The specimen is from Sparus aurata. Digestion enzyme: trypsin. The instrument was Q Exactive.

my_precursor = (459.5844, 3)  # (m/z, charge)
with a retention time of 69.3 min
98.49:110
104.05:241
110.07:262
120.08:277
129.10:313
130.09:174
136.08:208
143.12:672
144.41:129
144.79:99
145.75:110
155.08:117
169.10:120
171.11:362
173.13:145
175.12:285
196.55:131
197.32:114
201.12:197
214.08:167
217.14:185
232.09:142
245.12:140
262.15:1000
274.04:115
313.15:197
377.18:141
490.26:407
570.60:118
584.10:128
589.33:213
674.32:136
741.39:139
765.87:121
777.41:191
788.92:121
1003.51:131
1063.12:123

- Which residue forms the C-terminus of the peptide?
  Arginine, written R.

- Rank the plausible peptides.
  AVVSGSVSTVLDSR, probability 99%

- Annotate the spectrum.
  175.12 -> y(1); 262.15 -> y(2); 377.18 -> y(3); 490.26 -> y(4); 589.33 -> y(5); 777.41 -> y(7); 171.11 -> b(2); 245.12 -> y(2)-NH3; 1003.51 -> y(10)-NH3; 143.12 -> a(2); 173.13 -> internal TV-CO; 201.12 -> internal TV; 214.08 -> internal SGS-H2O; 232.09 -> internal SGS

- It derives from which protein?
  Perilipin (PLIN2, A0A671YVB0), residues 154 to 167.